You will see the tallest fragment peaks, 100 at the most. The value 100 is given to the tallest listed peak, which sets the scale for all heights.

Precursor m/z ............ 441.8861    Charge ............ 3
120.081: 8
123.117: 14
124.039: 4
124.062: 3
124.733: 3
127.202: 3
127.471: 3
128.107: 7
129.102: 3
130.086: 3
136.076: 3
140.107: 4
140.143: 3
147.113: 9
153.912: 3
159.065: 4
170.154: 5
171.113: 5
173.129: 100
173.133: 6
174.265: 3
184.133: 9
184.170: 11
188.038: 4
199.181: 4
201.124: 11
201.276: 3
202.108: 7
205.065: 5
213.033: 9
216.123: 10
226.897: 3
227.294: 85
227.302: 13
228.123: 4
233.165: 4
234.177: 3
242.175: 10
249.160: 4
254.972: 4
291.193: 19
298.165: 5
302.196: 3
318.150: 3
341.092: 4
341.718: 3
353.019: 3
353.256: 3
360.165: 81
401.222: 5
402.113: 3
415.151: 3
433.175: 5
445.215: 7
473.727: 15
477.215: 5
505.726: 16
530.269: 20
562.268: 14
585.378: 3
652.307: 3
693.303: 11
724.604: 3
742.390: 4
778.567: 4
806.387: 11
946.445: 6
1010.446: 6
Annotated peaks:
m/z 120.08: immonium F
m/z 129.10: y1-H2O+
m/z 130.09: y1-NH3+
m/z 147.11: y1+
m/z 173.13: a2+
m/z 201.12: b2+
m/z 216.12: y3++
m/z 318.15: internal-IGM[Oxidation]
m/z 433.18: internal-GM[Oxidation]ID
m/z 445.22: y7-CH4SO++
m/z 473.73: y8-CH4SO++
m/z 477.22: y7++
m/z 505.73: y8++
m/z 530.27: y9-CH4SO++
m/z 562.27: y9++
m/z 693.30: y5+
m/z 742.39: y6-CH4SO+
m/z 806.39: y6+
m/z 946.45: y8-CH4SO+
m/z 1010.45: y8+
Suggested sequence: SIIGM[Oxidation]IDM[Oxidation]FHK
Match probability: 99%
Other candidates: n/a
Modified residues: oxidation on M5 and oxidation on M8 | Calculated mass: 1322.6363 Da | Mass error: +0.1 ppm | Matched intensity: 40% | Bond coverage: 7 of 10 | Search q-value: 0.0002 | Measured neutral mass: 1322.636 Da | Stretches of unproven order: S1-I2, D7-M8, F9-H10

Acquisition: The analysed material came from Homo sapiens. The proteins were cleaved with trypsin. Which instrument and fragmentation? Orbitrap Exploris 480 and HCD.